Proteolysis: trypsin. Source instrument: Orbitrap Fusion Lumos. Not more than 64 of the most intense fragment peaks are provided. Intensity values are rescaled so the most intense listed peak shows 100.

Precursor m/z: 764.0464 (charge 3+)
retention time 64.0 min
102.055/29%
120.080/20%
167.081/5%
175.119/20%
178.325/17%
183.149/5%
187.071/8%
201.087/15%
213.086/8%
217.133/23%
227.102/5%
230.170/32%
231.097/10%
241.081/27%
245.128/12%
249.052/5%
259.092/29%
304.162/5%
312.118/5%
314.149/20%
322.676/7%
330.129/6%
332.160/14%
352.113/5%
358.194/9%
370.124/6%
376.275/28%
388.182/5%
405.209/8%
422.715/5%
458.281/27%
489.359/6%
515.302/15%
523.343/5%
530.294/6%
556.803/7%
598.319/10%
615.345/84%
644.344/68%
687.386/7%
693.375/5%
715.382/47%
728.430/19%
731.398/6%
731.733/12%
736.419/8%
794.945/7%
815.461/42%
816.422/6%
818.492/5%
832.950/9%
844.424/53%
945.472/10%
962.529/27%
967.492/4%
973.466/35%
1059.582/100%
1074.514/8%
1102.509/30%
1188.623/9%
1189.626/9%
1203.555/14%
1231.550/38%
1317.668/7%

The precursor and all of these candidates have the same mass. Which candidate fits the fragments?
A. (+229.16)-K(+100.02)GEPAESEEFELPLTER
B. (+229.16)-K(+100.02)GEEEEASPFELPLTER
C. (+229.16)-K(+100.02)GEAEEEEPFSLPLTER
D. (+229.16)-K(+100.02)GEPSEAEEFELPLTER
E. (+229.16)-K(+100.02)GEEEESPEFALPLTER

C. Looking at matched b and y ions, we get 9 for A, 11 for B, 22 for C, 9 for D and 9 for E.

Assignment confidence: highly likely
Fragment annotation: [(175.119, "y1"), (304.162, "y2"), (405.209, "y3"), (615.345, "y5"), (728.430, "y6"), (815.461, "y7"), (962.529, "y8"), (1059.582, "y9"), (530.294, "y9++"), (1188.623, "y10"), (1317.668, "y11"), (458.281, "b1"), (515.302, "b2"), (644.344, "b3"), (322.676, "b3++"), (715.382, "b4"), (358.194, "b4++"), (844.424, "b5"), (422.715, "b5++"), (973.466, "b6"), (1102.509, "b7"), (1231.550, "b8"), (388.182, "y3-NH3"), (598.319, "y5-NH3"), (687.386, "a4"), (945.472, "a6"), (1074.514, "a7"), (1203.555, "a8"), (187.071, "int. GE"), (201.087, "int. EA"), (213.086, "int. TE-H2O"), (217.133, "int. PF-CO"), (227.102, "int. EP"), (231.097, "int. TE"), (241.081, "int. EE-H2O"), (245.128, "int. PF"), (259.092, "int. EE"), (312.118, "int. EAE-H2O"), (314.149, "int. PFS-H2O"), (330.129, "int. EAE"), (332.160, "int. PFS"), (102.055, "E immonium"), (120.080, "F immonium"), (230.170, "tag ion"), (1189.626, "y10 iso1")]